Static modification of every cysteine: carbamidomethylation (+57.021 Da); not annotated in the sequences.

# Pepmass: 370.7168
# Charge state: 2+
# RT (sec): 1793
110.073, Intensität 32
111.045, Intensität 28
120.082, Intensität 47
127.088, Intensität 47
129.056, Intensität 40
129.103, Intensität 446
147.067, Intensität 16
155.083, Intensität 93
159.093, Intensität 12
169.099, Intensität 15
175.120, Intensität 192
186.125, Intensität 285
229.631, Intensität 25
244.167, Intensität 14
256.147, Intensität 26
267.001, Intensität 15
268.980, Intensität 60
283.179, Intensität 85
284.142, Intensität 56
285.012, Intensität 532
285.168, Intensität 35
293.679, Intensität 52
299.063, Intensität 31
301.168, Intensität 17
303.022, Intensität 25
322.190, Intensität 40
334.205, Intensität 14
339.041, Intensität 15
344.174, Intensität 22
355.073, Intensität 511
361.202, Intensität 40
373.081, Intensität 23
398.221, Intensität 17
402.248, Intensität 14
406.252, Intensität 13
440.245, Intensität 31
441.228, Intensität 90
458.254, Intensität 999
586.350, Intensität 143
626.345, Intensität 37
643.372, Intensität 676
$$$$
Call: PGKPWR
Match confidence: 0.99
Modified residues: none
Calculated mass: 739.4129 Da
Error: +8.2 ppm
Intensity explained: 60%
Bonds covered: 5 of 5
Protein match: Serine/threonine-protein phosphatase CPPED1 (CPPED1, Q9BRF8)
Position in protein: 96-101
Neutral mass: 739.419 Da
Stretches of unproven order: none
Peaks accounted for: y3 at 458.254, y5 at 643.372, GK internal at 186.125, y1 at 175.120, y4 at 586.350, b2 at 155.083, y3-17 at 441.228, b3 at 283.179, PW internal at 284.142, y4^2 at 293.679, a2 at 127.088, y5^2 at 322.190, y2 at 361.202, y5-17 at 626.345, y4-17^2 at 285.168, y3-18 at 440.245, PW-28 internal at 256.147, y2-17 at 344.174, immonium W at 159.093

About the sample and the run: Sampled organism(s): Homo sapiens. Fragmentation used: HCD.